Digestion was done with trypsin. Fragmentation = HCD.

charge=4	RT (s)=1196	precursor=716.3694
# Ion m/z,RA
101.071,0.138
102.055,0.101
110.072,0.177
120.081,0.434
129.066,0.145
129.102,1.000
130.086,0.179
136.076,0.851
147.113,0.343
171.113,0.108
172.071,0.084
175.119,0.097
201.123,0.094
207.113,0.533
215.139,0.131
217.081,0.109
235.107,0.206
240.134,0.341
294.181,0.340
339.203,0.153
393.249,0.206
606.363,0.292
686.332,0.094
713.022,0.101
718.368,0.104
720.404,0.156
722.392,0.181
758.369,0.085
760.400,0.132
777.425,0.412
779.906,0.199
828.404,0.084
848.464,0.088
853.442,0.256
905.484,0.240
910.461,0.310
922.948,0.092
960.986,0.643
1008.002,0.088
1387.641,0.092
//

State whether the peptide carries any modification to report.
Yes, the peptide is modified: cyclisation to pyroglutamate on the N-terminus.

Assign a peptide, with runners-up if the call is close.
[Gln->pyro-Glu]-QKVGELKDDDFEKISELGAGNGGVVFK (99%)

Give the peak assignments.
ion	m/z
imm. Q	101.071
imm. E	102.055
imm. F	120.081
y1-H2O	129.102
y1-NH3	130.086
y1	147.113
b2	240.134
y2	294.181
b3	339.203
y3	393.249
y6	606.363
y7	720.404
b13++	758.369
y8-NH3	760.400
y8	777.425
y9	848.464
y10	905.484
b16++	922.948
b18++	1008.002
b12	1387.641

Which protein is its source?
Dual specificity mitogen-activated protein kinase kinase 1 (MAP2K1, Q02750), residues 58 to 84.

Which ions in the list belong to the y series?
y1, y2, y3, y6, y7, y8, y9 and y10.

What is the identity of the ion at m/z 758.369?
The m/z 758.369 peak is b13++, meaning the first 13 residues (QKVGELKDDDFEK), charge 2+.